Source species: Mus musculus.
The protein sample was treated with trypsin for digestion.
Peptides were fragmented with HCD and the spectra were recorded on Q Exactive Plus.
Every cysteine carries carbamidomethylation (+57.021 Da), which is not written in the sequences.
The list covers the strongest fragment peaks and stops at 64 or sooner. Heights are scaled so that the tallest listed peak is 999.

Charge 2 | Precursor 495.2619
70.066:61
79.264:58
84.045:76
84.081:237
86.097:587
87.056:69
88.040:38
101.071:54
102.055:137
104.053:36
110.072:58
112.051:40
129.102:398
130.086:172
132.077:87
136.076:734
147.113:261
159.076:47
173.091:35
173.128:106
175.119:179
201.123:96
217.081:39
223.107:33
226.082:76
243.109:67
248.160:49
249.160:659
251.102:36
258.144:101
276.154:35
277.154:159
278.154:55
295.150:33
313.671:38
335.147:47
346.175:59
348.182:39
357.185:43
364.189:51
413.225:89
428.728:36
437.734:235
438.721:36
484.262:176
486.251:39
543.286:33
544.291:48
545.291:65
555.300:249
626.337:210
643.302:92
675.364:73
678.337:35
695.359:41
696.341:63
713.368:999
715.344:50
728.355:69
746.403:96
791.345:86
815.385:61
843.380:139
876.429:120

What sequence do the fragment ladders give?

The precursor ion at m/z 495.2619 carries charge 2+, so its neutral mass is 988.509 Da.

y ions, from the C-terminus, starting at water plus a proton (19.018):
y1 175.119: +156.101 = R
y3 413.225: +238.106 = a gap that may be H + T (this step gives no order)
y4 484.262: +71.037 = A
y5 555.300: +71.038 = A
y6 626.337: +71.037 = A
y7 713.368: +87.031 = S
y8 876.429: +163.061 = Y
Delta (MH+ - last y): 113.09 = L/I

b series, N-terminal residue first, counted from a proton (1.007):
b2 277.154: +276.147 = a gap that may be L/I + Y (this step gives no order)
b3 364.189: +87.035 = S
b ion 678.337: +314.148 = a gap that may be Q + W (this step gives no order)
Gap from the last b ion to MH+ - H2O: 293.17 = a gap that may be H + R (this step gives no order)

Joining the ladders at b 678.337 and y 413.225: 101.04 = T
Joining the ladders at b 678.337 and y 175.119: 137.07 = H

Match = LYSAAATHR, mass (calc.) = 988.509 Da. The ladders do not distinguish L from I.

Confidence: firm
Matched peaks: immonium L/I at 86.097, immonium H at 110.072, immonium Y at 136.076, internal SA at 159.076, internal AT at 173.091, y1 at 175.119, internal YS-28 at 223.107, a2 at 249.160, internal YS at 251.102, b2 at 277.154, y5^2 at 278.154, y2-17 at 295.150, y6^2 at 313.671, b3-18 at 346.175, y7-18^2 at 348.182, y7^2 at 357.185, b3 at 364.189, y3 at 413.225, y8^2 at 438.721, y4 at 484.262, prec-18^2 at 486.251, y5 at 555.300, y6 at 626.337, b7 at 678.337, y7-18 at 695.359, y7-17 at 696.341, y7 at 713.368, y8 at 876.429